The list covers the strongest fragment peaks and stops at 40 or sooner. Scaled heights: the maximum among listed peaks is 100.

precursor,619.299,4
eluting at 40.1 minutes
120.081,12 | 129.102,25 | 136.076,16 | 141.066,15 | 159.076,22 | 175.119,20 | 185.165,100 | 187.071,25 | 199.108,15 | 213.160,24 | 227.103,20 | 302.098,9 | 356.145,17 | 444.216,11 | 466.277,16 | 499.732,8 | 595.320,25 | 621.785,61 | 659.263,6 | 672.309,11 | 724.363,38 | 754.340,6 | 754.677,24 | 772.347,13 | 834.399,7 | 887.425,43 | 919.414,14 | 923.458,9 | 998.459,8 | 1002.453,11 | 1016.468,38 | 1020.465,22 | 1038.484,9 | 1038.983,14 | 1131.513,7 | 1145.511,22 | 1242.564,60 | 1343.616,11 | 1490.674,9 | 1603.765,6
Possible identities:
#1 IVGEDDGGKLFTPEEYEEYKR [almost certain]
Chemical formula: C110H164N26O39
Calculated mass: 2473.1649 Da
Intensity explained: 86%
Bond coverage: 14 of 20
Protein: Protein FAM221A (FAM221A, A4D161)
Residues: 23-43
Matched peaks: 120.081 is imm F, 136.076 is imm Y, 159.076 is internal GE-CO, 175.119 is y1, 185.165 is a2, 187.071 is internal GE, 199.108 is internal TP, 213.160 is b2, 227.103 is internal PE, 302.098 is internal GED, 356.145 is internal PEE, 444.216 is y6²⁺, 466.277 is y3, 499.732 is y7-H2O²⁺, 595.320 is y4, 621.785 is y9²⁺, 672.309 is y10²⁺, 724.363 is y5, 754.677 is y19³⁺, 887.425 is y6, 923.458 is y15²⁺, 998.459 is y7-H2O, 1016.468 is y7, 1038.484 is y17²⁺, 1038.983 is y17²⁺ M+1, 1131.513 is y19²⁺, 1145.511 is y8, 1242.564 is y9, 1343.616 is y10, 1490.674 is y11, 1603.765 is y12

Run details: Organism of origin: Homo sapiens. The proteins were cleaved with trypsin. Fragmentation mode: HCD.